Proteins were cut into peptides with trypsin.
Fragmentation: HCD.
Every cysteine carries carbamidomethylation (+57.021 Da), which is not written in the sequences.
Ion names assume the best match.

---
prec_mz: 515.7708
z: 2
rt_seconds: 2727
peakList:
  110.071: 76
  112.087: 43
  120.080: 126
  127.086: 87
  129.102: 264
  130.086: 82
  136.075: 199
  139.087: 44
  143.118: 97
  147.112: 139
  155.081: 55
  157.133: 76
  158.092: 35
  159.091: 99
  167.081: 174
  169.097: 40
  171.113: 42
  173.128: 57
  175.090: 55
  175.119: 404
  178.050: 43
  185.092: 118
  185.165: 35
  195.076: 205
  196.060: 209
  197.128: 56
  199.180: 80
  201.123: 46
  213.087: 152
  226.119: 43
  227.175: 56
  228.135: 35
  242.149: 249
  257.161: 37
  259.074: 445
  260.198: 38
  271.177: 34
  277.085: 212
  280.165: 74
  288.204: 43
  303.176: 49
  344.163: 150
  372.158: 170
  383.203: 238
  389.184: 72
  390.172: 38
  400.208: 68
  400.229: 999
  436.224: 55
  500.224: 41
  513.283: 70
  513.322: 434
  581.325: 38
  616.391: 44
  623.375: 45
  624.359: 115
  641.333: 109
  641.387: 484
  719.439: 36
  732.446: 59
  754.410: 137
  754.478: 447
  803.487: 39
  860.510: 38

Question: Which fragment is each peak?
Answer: immonium R-NH3 at 112.087, y1-NH3 at 158.092, y1 at 175.119, b2-CH4SO at 213.087, PGA internal at 226.119, y5(2+) at 257.161, b2-H2O at 259.074, b2 at 277.085, y3 at 303.176, b3-H2O at 372.158, y4-NH3 at 383.203, M(ox)IQ internal at 389.184, b3 at 390.172, y4 at 400.229

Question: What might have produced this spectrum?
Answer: EM(ox)IQLPGAR (99%)